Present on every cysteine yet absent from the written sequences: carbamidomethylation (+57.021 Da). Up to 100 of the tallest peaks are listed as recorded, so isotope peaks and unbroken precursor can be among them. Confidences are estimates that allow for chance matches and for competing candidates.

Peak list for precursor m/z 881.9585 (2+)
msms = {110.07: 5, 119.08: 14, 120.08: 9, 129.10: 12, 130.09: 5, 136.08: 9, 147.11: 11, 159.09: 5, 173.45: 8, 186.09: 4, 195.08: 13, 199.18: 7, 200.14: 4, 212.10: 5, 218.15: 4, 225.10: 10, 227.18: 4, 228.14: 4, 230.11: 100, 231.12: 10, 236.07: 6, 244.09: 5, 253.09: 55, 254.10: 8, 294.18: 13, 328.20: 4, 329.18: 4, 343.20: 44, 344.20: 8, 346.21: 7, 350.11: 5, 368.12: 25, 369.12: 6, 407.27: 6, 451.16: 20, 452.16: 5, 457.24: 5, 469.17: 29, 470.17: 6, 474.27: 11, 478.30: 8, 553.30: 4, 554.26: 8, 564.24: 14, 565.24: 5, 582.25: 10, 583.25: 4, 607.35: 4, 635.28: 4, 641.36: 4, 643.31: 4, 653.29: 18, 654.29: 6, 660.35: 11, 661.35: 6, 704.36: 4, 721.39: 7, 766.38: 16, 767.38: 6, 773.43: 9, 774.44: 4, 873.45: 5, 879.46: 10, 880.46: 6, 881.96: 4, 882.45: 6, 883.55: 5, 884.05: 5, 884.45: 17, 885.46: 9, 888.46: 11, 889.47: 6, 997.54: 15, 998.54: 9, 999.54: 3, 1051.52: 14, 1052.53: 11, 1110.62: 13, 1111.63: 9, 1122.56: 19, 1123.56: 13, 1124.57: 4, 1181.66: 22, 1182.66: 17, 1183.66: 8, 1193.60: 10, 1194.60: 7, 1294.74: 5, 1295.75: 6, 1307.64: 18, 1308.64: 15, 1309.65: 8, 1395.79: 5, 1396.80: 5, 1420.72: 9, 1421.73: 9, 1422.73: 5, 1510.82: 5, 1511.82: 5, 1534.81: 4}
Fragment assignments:
147.11  y1
218.15  y2
346.21  y3
474.27  y4
660.35  y5
773.43  y6
888.46  y7
1051.52  y8
1122.56  y9
1193.60  y10
1307.64  y11
1420.72  y12
230.11  b2
343.20  b3
641.36  b6
129.10  y1-H2O
130.09  y1-NH3
200.14  y2-H2O
328.20  y3-H2O
329.18  y3-NH3
457.24  y4-NH3
212.10  b2-H2O
553.30  b5-NH3
873.45  precursor-NH3 2+
881.96  precursor 2+
136.08  imm. Y
159.09  imm. W
231.12  b2 iso1
344.20  b3 iso1
661.35  y5 iso1
774.44  y6 iso1
882.45  precursor 2+ iso1
889.47  y7 iso1
1052.53  y8 iso1
1123.56  y9 iso1
1124.57  y9 iso2
1194.60  y10 iso1
1308.64  y11 iso1
1309.65  y11 iso2
1421.73  y12 iso1
1422.73  y12 iso2
First choice: TQIINAAYDLWQQAK
Confidence in the match: 99%
Precursor mass error: -1.4 ppm
Matched intensity: 45%
Bond coverage: 13 of 14
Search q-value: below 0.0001

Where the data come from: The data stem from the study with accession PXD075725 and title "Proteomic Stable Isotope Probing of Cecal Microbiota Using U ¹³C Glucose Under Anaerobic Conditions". Experimental condition: organism: mouse cecal microbiota; treatment: 100% U-13C glucose labelling; medium: deoxygenated M9 medium with 0.3 g/L sodium thioglycolate; setting: anaerobic incubation. The protein sample was treated with trypsin for digestion. How were the spectra acquired? On Orbitrap Fusion Lumos, using HCD.